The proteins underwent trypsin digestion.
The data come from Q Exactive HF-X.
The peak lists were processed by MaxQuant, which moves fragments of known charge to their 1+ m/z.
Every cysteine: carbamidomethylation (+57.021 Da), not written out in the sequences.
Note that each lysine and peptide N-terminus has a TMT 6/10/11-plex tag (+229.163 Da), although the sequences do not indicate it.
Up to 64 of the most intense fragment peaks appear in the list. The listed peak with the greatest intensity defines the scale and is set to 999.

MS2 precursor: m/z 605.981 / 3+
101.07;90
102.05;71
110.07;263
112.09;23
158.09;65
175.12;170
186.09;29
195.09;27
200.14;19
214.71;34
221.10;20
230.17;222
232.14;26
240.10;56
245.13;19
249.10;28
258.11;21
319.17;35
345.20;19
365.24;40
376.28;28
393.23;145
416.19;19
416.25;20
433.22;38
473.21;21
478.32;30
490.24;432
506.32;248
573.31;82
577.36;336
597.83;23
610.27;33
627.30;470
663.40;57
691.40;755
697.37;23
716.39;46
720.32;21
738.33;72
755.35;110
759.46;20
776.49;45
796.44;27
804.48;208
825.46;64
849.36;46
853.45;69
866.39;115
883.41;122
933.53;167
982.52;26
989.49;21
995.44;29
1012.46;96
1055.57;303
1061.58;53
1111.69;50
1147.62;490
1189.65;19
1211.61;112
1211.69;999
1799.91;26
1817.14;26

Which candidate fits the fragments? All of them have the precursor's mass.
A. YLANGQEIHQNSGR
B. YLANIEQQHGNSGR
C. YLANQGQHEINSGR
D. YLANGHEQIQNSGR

Answer: B
Looking at matched b and y ions, we get 8 for A, 17 for B, 8 for C and 8 for D.

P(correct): 99%
Ions assigned: 691.40: b4 | 627.30: y6 | 490.24: y5 | 577.36: b3 | 110.07: H immonium | 506.32: b2 | 230.17: tag ion | 804.48: b5 | 175.12: y1 | 933.53: b6 | 393.23: b1 | 883.41: y8 | 866.39: y8-NH3 | 755.35: y7 | 1012.46: y9 | 101.07: Q immonium | 738.33: y7-NH3 | 102.05: E immonium | 158.09: y1-NH3 | 663.40: a4 | 240.10: int EQ-H2O | 1061.58: b7 | 776.49: a5 | 365.24: a1 | 433.22: y4 | 319.17: y3 | 610.27: y6-NH3 | 478.32: a2 | 995.44: y9-NH3 | 186.09: int AN | 195.09: int HG | 232.14: y2 | 112.09: R-NH3 immonium | 258.11: int EQ | 473.21: y5-NH3 | 416.19: y4-NH3 | 1189.65: b8